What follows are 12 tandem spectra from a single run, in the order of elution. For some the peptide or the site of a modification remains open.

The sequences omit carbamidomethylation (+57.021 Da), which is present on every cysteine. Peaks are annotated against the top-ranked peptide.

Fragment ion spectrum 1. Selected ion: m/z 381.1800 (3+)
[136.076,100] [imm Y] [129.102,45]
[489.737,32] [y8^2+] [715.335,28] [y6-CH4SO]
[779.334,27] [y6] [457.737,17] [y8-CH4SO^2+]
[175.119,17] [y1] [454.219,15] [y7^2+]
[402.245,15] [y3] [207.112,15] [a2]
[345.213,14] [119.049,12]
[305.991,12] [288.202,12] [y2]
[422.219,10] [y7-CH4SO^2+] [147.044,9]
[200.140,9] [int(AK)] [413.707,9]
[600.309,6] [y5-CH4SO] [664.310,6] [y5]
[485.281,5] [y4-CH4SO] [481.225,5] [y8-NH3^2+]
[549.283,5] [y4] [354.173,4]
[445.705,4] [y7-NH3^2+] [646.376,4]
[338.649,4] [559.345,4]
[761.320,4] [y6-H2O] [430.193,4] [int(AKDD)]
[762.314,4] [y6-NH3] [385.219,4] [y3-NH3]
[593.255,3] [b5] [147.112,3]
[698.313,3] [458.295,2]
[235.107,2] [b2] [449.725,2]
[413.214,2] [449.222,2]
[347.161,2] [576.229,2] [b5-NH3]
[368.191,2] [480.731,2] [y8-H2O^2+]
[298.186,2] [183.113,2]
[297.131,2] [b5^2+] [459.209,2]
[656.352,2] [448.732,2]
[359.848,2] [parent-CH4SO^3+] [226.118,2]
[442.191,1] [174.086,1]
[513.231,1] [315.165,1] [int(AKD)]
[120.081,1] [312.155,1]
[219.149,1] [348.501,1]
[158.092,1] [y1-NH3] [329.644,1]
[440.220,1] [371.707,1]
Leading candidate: YAKDDM(+15.99)NIR
ID confidence: 0.99

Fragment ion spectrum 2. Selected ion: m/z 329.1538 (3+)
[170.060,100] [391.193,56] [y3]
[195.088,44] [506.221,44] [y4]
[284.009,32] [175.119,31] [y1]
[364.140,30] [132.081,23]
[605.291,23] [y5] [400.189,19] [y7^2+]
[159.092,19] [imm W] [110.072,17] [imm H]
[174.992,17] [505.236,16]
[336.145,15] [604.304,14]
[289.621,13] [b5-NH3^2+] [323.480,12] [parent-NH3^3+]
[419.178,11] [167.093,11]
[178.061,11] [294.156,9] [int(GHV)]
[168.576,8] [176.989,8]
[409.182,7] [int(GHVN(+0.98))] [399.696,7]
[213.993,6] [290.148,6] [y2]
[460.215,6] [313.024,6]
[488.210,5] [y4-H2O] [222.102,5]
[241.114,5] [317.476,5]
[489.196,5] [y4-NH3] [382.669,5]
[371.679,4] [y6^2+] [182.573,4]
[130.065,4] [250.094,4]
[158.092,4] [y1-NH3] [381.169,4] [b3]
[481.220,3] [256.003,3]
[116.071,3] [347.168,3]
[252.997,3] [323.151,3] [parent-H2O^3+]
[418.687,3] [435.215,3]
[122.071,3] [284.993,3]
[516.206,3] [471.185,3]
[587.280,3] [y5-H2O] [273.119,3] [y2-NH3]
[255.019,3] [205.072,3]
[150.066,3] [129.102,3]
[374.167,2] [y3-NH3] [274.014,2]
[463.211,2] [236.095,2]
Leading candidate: WGHVN(+0.98)TDR
ID confidence: 0.99

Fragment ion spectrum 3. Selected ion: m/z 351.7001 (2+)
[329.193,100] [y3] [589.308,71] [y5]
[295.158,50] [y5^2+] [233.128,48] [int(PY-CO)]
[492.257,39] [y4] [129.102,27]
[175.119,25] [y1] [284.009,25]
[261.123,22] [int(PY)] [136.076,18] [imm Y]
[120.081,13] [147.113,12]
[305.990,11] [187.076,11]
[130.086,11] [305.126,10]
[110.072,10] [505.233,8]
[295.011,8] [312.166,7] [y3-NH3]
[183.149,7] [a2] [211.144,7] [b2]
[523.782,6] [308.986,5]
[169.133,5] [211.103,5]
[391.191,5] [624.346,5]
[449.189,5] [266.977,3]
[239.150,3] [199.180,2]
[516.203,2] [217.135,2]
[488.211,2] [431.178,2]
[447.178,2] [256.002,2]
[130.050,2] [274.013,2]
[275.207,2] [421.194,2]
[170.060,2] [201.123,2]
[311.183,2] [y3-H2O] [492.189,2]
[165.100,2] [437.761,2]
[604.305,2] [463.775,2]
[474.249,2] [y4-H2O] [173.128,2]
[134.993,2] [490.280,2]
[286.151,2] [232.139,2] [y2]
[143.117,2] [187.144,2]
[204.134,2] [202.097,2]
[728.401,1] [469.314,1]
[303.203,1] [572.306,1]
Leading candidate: IPYPGR
ID confidence: 0.99

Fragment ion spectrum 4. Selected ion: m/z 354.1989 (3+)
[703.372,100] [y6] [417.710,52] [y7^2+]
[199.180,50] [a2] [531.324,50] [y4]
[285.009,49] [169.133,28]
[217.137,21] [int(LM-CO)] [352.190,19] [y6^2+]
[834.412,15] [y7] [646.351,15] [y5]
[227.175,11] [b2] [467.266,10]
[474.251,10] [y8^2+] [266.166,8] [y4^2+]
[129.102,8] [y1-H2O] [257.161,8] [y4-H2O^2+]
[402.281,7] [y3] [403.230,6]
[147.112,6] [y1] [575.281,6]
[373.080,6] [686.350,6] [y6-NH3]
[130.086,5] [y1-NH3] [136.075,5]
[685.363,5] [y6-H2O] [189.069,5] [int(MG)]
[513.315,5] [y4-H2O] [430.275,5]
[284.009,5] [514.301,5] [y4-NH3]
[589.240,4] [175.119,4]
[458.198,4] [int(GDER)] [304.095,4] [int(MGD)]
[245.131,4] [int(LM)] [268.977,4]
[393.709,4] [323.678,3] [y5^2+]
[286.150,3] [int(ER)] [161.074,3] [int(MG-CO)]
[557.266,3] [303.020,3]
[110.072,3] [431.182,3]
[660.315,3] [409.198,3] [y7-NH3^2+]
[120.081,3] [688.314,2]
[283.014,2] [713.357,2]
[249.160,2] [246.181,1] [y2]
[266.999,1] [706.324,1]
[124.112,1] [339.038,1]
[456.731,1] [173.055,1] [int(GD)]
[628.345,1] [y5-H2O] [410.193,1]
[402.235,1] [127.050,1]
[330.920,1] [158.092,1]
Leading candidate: LLMGDERVK
ID confidence: 0.99

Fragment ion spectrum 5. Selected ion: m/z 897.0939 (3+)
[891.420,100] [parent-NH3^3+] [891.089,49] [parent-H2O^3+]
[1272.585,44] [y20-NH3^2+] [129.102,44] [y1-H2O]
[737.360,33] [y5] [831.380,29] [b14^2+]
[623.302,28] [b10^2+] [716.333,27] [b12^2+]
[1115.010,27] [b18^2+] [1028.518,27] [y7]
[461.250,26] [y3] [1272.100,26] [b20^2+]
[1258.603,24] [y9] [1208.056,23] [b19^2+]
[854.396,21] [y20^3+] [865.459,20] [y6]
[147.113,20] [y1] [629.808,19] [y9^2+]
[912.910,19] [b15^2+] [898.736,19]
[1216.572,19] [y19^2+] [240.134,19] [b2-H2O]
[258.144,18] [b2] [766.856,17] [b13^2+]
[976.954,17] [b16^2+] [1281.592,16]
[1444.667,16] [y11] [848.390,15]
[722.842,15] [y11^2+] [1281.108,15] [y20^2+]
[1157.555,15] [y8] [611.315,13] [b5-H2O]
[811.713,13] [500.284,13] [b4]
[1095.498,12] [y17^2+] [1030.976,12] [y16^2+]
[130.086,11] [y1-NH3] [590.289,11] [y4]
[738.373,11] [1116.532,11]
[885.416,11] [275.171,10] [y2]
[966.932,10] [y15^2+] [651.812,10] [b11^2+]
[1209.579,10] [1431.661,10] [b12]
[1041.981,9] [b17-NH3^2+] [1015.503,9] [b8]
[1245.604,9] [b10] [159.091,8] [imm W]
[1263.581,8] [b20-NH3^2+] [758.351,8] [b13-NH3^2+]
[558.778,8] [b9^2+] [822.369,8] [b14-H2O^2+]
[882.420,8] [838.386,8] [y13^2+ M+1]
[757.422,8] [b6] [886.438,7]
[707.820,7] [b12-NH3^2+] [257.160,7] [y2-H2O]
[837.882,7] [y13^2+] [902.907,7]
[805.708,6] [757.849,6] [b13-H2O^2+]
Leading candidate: KENKEKEETEGETEYKFEWQK
ID confidence: 0.99

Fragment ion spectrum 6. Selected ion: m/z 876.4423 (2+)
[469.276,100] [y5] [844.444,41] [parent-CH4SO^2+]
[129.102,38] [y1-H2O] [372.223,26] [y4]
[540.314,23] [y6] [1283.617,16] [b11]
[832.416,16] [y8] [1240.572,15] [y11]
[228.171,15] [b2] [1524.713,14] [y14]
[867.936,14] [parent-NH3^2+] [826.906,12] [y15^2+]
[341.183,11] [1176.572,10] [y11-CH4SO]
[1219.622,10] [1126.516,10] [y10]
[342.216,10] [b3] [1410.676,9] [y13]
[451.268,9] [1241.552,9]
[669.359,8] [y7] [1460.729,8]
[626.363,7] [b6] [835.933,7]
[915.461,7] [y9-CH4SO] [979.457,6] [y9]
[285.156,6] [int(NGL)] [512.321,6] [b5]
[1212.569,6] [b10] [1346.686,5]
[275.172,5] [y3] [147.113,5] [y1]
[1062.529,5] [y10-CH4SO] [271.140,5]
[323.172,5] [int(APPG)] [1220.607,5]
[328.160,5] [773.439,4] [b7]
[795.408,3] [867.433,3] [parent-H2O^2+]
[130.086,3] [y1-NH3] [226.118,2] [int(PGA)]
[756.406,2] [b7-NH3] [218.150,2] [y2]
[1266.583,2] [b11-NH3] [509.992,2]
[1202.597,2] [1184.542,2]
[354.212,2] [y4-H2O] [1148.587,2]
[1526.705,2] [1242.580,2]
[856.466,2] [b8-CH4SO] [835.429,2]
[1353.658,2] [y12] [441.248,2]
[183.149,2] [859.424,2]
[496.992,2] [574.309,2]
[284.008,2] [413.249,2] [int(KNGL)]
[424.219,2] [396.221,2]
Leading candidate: VKNGLNFM(+15.99)YEAPPGAK
ID confidence: 0.99

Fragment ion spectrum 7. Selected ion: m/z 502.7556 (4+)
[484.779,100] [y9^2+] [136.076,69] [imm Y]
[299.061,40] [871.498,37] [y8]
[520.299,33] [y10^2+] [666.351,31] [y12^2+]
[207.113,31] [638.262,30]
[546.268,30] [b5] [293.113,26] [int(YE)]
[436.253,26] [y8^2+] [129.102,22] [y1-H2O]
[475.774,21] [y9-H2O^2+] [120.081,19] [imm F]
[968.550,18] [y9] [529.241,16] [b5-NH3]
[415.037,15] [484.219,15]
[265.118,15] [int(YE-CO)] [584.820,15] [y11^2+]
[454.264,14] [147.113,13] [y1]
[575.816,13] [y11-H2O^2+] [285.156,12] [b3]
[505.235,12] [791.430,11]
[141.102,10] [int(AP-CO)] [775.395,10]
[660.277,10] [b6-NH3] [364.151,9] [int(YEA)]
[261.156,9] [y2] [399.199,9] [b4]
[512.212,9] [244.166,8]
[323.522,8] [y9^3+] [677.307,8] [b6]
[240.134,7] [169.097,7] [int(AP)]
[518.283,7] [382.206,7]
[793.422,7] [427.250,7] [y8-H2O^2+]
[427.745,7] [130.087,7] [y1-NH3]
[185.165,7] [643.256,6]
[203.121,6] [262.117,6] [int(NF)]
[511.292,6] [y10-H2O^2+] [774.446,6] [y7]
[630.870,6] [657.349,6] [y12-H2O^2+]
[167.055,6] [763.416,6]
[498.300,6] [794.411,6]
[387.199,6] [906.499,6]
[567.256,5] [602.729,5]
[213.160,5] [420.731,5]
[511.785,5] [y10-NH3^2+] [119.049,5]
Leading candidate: NGLNFMYEAPPGAKKENK
ID confidence: 0.99

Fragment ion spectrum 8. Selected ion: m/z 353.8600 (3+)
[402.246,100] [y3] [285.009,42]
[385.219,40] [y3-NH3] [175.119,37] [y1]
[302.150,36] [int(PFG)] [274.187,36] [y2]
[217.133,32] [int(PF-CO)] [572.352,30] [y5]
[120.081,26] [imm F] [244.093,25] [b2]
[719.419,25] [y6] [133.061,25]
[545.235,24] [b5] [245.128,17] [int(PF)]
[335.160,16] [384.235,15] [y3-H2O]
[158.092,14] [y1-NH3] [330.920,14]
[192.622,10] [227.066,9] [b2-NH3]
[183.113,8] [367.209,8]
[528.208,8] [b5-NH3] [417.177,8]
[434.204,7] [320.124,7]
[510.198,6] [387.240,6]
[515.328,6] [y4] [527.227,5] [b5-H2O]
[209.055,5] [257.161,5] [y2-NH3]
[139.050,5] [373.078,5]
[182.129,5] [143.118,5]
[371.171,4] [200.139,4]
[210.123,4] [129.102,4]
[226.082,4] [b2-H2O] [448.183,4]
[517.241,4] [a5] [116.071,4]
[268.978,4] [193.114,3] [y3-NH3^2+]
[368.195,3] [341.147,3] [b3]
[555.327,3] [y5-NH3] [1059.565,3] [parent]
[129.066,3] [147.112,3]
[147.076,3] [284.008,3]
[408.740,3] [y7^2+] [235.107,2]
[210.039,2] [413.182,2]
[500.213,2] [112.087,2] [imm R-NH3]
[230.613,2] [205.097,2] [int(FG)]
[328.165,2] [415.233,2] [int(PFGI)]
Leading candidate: DQPFGIQVR
ID confidence: 0.90

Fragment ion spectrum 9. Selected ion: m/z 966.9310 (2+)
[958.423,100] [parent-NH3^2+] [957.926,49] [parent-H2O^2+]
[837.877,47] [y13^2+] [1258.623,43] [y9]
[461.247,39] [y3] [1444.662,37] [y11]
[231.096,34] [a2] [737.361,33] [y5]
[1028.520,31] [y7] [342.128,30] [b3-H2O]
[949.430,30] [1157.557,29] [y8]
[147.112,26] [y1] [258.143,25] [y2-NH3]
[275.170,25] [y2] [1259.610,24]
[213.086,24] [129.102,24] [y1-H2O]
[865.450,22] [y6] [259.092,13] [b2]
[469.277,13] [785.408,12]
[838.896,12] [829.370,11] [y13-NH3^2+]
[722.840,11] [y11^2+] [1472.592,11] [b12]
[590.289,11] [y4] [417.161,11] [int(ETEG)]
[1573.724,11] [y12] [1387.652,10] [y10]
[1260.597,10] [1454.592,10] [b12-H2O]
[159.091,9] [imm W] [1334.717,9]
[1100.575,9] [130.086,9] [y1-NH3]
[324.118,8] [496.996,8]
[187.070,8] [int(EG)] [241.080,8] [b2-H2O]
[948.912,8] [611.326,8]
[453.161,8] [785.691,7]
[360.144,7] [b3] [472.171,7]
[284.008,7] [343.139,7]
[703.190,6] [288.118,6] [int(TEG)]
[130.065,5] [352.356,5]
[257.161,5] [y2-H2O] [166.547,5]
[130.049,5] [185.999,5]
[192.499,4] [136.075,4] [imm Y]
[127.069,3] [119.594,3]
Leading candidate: EETEGETEYKFEWQK
ID confidence: 0.99

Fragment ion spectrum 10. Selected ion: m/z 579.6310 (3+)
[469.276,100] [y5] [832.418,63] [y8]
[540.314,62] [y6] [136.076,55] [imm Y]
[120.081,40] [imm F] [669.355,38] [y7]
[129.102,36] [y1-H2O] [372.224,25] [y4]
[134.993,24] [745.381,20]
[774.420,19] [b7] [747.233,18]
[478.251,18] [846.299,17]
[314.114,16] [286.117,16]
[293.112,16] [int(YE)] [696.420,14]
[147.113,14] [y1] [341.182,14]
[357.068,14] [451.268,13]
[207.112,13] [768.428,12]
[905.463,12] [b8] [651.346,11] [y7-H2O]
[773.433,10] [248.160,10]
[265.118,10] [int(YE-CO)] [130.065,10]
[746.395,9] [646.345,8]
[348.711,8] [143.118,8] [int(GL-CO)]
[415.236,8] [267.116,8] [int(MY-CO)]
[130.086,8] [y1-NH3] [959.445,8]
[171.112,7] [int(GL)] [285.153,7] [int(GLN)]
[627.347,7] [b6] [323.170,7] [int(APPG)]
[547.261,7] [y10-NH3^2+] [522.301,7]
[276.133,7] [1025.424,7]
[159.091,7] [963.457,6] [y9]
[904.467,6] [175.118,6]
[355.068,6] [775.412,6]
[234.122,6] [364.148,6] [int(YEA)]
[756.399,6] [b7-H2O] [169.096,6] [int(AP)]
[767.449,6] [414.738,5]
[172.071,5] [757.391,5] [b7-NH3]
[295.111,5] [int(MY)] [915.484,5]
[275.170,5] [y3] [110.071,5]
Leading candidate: VKN(+0.98)GLNFMYEAPPGAK
ID confidence: 0.80
Lower-ranked matches: VKNGLN(+0.98)FMYEAPPGAK [0.10]
The doubt is over which residue is modified.

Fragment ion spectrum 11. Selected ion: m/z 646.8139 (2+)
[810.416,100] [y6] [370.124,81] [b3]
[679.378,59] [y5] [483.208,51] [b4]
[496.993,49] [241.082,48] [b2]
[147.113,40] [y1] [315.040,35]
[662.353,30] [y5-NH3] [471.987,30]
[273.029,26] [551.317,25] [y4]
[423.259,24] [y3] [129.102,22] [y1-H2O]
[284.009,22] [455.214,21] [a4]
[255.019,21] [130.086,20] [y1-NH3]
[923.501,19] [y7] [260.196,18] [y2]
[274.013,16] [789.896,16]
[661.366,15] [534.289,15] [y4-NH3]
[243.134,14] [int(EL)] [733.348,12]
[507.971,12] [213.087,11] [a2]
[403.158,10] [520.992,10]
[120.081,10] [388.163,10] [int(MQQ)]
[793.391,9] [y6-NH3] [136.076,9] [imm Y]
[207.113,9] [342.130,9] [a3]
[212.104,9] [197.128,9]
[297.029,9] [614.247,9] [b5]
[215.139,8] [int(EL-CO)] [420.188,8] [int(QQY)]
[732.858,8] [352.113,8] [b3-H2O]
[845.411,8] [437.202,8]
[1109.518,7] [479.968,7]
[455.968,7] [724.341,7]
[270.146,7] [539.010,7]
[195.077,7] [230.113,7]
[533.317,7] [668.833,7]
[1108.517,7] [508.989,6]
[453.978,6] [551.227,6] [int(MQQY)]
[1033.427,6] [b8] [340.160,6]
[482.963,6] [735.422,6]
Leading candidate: (-17.03)-QEELMQQYLK
ID confidence: 0.99

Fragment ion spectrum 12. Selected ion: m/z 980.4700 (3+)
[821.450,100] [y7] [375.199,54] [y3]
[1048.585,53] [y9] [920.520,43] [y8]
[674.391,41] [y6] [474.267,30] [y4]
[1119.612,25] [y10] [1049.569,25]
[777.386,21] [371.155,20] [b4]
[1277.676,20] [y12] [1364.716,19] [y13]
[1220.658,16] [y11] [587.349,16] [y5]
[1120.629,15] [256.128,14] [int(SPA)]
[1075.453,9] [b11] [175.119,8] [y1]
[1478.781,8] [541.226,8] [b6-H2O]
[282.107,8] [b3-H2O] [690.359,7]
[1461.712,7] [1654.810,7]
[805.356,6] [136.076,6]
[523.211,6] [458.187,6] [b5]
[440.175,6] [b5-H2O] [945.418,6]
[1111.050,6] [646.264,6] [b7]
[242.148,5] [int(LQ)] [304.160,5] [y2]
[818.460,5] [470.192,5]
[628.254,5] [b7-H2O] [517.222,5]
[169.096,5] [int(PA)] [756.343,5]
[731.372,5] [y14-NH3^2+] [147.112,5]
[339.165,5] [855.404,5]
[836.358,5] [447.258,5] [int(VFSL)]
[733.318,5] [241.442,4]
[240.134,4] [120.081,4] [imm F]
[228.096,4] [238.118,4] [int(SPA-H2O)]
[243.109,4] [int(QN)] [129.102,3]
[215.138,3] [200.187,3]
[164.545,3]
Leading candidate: DSPASTSSDNLGSLQNSGTAQVFSLVAER picked at isotope +1
ID confidence: 0.45
Lower-ranked matches: DSPASTSSDNLGSLQ(+0.98)NSGTAQVFSLVAER [0.30]; DSPASTSSDNLGSLQN(+0.98)SGTAQVFSLVAER [0.10]

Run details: Species of origin: Homo sapiens. The digestion used trypsin. The fragments were produced by HCD.